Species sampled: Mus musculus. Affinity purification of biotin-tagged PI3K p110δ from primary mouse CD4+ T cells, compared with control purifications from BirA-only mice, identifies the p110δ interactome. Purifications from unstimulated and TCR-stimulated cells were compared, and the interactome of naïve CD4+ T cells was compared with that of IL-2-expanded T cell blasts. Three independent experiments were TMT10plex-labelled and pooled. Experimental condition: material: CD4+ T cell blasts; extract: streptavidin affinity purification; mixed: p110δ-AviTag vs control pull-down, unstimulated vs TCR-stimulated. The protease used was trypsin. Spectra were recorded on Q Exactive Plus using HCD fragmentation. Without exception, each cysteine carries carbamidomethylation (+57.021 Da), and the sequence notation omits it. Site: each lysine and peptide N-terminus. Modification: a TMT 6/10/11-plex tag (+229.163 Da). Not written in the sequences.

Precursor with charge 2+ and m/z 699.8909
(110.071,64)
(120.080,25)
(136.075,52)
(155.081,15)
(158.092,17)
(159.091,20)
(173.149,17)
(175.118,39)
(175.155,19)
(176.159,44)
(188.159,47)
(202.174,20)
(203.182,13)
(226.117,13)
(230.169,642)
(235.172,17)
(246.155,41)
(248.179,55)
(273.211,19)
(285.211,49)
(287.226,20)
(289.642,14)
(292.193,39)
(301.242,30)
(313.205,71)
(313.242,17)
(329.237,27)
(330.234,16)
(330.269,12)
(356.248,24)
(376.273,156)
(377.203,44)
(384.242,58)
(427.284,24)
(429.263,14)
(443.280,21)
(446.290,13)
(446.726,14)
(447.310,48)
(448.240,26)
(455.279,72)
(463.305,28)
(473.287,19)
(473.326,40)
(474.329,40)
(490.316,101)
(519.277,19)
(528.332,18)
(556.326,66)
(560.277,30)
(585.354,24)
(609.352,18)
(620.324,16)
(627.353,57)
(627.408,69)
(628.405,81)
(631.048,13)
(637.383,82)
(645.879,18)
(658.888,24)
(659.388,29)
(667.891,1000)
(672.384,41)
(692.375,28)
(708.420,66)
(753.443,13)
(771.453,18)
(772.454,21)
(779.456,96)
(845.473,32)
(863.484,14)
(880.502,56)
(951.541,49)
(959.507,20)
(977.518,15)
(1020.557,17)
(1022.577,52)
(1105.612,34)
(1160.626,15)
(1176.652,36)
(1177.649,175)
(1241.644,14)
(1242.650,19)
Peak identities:
immonium F: 120.080
tag ion: 230.169
y1: 376.273
b1: 377.203
b2-CH4SO: 384.242
b2: 448.240
b3-CH4SO: 455.279
y2-NH3: 473.287
y2: 490.316
b3: 519.277
b4-CH4SO: 556.326
b4: 620.324
y3: 637.383
prec-CH4SO^2+: 667.891
y4: 708.420
y5: 779.456
y6-NH3: 863.484
y6: 880.502
y7: 951.541
b8-CH4SO: 959.507
y8: 1022.577
Possible identities:
- M(ox)AATAAFNK (99%)
Modified residues: oxidation on M1
Formula: C56[13C]8H105N13[15N]2O17S
Precursor error: -5.0 ppm
Intensity explained: 58%
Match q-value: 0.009
Specificity: one end was not made by the enzyme
Order taken from the database: none